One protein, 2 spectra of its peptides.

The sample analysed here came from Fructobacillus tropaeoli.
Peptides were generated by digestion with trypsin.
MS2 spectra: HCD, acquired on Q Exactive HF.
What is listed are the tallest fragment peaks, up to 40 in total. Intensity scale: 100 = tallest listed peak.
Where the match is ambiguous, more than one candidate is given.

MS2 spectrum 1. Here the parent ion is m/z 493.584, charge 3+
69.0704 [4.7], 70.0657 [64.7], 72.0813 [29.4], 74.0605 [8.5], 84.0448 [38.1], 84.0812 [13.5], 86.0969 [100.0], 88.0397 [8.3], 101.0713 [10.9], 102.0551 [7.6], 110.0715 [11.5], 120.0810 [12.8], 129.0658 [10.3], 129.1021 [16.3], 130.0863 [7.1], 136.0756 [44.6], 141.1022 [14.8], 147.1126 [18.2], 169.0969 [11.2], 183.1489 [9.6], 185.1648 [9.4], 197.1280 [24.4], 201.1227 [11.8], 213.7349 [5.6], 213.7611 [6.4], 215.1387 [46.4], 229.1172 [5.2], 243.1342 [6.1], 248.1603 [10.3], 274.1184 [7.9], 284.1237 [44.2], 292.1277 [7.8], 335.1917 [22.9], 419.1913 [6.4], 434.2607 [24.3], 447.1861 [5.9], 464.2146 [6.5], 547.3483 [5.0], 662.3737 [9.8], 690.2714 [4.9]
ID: EIPADYQDIVSTK
Chance of being right: 99%
Not ruled out: none close
Fragment ions:
69.0704 [4.7] ?, 70.0657 [64.7] P immonium, 72.0813 [29.4] V immonium, 74.0605 [8.5] y1++, 84.0448 [38.1] E-H2O immonium, 84.0812 [13.5] K-NH3 immonium, 86.0969 [100.0] L/I immonium, 88.0397 [8.3] D immonium, 101.0713 [10.9] Q immonium, 102.0551 [7.6] a1, 110.0715 [11.5] ?, 120.0810 [12.8] ?, 129.0658 [10.3] ?, 129.1021 [16.3] y1-H2O, 130.0863 [7.1] y1-NH3, 136.0756 [44.6] Y immonium, 141.1022 [14.8] internal PA-CO, 147.1126 [18.2] y1, 169.0969 [11.2] internal PA, 183.1489 [9.6] ?, 185.1648 [9.4] ?, 197.1280 [24.4] ?, 201.1227 [11.8] internal DI-CO, 213.7349 [5.6] ?, 213.7611 [6.4] ?, 215.1387 [46.4] a2, 229.1172 [5.2] internal DI, 243.1342 [6.1] b2, 248.1603 [10.3] y2, 274.1184 [7.9] ?, 284.1237 [44.2] internal PAD, 292.1277 [7.8] internal YQ, 335.1917 [22.9] y3, 419.1913 [6.4] ?, 434.2607 [24.3] y4, 447.1861 [5.9] internal PADY, 464.2146 [6.5] ?, 547.3483 [5.0] y5, 662.3737 [9.8] y6, 690.2714 [4.9] internal PADYQD

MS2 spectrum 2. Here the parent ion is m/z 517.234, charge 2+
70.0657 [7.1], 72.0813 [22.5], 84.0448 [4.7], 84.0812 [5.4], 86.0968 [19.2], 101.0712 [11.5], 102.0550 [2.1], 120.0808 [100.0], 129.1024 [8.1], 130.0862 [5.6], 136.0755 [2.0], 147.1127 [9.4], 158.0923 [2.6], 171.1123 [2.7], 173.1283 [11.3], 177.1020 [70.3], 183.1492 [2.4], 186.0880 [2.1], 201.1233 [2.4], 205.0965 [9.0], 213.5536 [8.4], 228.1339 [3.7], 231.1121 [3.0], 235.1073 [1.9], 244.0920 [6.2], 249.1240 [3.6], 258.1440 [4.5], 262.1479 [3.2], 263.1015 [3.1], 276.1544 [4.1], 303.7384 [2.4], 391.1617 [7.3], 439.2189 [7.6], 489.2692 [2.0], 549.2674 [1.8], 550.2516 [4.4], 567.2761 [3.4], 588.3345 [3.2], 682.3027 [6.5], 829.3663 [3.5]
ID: GFFDQYEK
Chance of being right: 99%
Not ruled out: none close
Fragment ions:
70.0657 [7.1] ?, 72.0813 [22.5] ?, 84.0448 [4.7] E-H2O immonium, 84.0812 [5.4] K-NH3 immonium, 86.0968 [19.2] ?, 101.0712 [11.5] Q immonium, 102.0550 [2.1] E immonium, 120.0808 [100.0] F immonium, 129.1024 [8.1] y1-H2O, 130.0862 [5.6] y1-NH3, 136.0755 [2.0] Y immonium, 147.1127 [9.4] y1, 158.0923 [2.6] ?, 171.1123 [2.7] ?, 173.1283 [11.3] ?, 177.1020 [70.3] a2, 183.1492 [2.4] ?, 186.0880 [2.1] ?, 201.1233 [2.4] ?, 205.0965 [9.0] b2, 213.5536 [8.4] ?, 228.1339 [3.7] ?, 231.1121 [3.0] ?, 235.1073 [1.9] internal FD-CO, 244.0920 [6.2] internal DQ, 249.1240 [3.6] ?, 258.1440 [4.5] y2-H2O, 262.1479 [3.2] ?, 263.1015 [3.1] internal FD, 276.1544 [4.1] y2, 303.7384 [2.4] ?, 391.1617 [7.3] internal FDQ, 439.2189 [7.6] y3, 489.2692 [2.0] ?, 549.2674 [1.8] y4-H2O, 550.2516 [4.4] y4-NH3, 567.2761 [3.4] y4, 588.3345 [3.2] ?, 682.3027 [6.5] y5, 829.3663 [3.5] y6

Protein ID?
Elongation factor G (fusA, A0A3F3HA15).

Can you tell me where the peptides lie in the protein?
GFFDQYEK (75-82), EIPADYQDIVSTK (208-220).

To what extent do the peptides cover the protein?
covered=21; length=703 residues; coverage=3%